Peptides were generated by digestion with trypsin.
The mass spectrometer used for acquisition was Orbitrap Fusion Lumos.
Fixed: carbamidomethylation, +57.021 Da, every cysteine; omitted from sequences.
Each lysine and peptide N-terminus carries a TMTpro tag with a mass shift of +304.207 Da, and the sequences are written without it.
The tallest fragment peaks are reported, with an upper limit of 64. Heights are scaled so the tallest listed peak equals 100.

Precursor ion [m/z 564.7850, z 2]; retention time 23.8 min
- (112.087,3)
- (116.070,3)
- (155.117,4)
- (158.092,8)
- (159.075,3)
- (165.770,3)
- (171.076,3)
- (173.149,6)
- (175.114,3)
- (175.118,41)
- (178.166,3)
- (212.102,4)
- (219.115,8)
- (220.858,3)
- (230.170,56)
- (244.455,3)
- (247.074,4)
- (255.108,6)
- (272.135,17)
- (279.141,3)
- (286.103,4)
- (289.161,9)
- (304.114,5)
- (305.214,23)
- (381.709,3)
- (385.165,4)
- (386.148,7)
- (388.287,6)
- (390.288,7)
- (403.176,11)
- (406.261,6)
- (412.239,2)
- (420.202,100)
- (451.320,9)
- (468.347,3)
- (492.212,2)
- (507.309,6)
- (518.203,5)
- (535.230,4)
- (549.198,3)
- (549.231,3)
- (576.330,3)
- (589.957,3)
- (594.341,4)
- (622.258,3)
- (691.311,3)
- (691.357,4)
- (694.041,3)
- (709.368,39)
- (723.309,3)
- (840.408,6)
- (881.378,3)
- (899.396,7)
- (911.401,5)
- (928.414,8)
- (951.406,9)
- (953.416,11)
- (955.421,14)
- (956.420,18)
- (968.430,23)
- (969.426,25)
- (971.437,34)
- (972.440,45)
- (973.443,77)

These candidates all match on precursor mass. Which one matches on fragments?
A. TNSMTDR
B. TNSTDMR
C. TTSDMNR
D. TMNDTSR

The answer is C. Number of matched b and y ions: 3 for A, 3 for B, 11 for C and 3 for D.

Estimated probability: 99%
Fragment matches: 112.087 (immonium R-NH3); 158.092 (y1-NH3); 175.118 (y1); 272.135 (y2-NH3); 286.103 (TSD-H2O internal); 289.161 (y2); 304.114 (TSD internal); 305.214 (tag ion); 403.176 (y3-NH3); 406.261 (b1); 420.202 (y3); 507.309 (b2); 518.203 (y4-NH3); 535.230 (y4); 576.330 (b3-H2O); 594.341 (b3); 622.258 (y5); 691.357 (b4-H2O); 709.368 (b4); 723.309 (y6); 840.408 (b5)